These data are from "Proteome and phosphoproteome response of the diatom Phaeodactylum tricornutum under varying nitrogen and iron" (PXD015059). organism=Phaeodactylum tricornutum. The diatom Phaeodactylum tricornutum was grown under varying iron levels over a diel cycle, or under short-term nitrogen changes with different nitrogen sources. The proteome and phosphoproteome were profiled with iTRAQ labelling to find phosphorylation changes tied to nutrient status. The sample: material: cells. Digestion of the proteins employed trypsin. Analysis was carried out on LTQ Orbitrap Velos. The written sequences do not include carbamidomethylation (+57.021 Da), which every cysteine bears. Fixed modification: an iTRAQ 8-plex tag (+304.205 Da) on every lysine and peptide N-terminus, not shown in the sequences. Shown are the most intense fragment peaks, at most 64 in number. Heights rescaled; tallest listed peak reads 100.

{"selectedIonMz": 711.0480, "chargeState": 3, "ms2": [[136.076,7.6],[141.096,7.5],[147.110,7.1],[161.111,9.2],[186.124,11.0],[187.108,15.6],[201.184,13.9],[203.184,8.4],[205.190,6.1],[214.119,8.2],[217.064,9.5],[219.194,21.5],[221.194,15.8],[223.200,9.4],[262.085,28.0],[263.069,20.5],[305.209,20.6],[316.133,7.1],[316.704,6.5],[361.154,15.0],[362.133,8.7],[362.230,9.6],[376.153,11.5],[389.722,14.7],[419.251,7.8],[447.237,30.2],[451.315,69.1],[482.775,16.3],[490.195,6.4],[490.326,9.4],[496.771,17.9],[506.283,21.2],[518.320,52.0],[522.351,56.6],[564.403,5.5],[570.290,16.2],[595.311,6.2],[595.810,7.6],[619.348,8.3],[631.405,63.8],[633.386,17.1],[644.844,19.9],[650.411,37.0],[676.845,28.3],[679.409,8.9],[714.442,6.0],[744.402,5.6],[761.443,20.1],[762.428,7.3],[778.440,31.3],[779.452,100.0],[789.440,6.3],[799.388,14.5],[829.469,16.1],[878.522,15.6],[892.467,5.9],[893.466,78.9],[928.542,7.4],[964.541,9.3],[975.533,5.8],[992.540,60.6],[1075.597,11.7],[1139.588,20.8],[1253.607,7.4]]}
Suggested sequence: GGVIM(ox)DVM(ox)NVEQAK (confidence 99%)
Modified residues: oxidation on M5 and oxidation on M8 | Chemical formula: C76[13C]14H155N23[15N]2O29S2 | Calculated monoisotopic mass: 2130.1274 Da | Precursor error: -2.5 ppm | Intensity explained: 67% | Cleavages seen: 12 of 13 | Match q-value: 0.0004 | Order not fixed by the main ion series: M8-N9
What each peak is:
186.12: int. NV-CO
214.12: int. NV
262.09: int. M(ox)N
263.07: int. M(ox)D
305.21: tag ion
361.15: int. VM(ox)N
362.13: int. M(ox)DV
362.23: b1
376.15: int. IM(ox)D
419.25: b2
451.32: y1
490.20: int. M(ox)NVE
490.33: a3
518.32: b3
522.35: y2
631.41: b4
633.39: y3-NH3
650.41: y3
714.44: b5-CH4SO
761.44: y4-H2O
762.43: y4-NH3
778.44: b5
779.45: y4
829.47: b6-CH4SO
878.52: y5
893.47: b6
928.54: b7-CH4SO
964.54: a7
975.53: y6-NH3
992.54: b7
1075.60: y7-CH4SO
1253.61: b9